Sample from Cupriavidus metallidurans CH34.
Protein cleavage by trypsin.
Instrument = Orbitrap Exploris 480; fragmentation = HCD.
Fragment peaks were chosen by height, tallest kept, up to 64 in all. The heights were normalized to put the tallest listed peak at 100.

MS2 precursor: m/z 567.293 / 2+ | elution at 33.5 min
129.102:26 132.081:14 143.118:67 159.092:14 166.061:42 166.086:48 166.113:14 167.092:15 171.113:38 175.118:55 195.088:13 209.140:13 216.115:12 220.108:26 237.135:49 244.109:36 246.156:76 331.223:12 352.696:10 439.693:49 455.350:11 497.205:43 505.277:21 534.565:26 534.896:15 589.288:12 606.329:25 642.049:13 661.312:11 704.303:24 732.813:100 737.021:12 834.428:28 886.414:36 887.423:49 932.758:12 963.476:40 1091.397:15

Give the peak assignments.
  175.118 y1
  246.156 y2
  505.277 y5
  606.329 y6
  834.428 y8
  963.476 y9
  171.113 b2
  589.288 y6-NH3
  143.118 a2

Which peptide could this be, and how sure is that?
AVEDLTASTAR
Reliability: 99%
Next best: n/a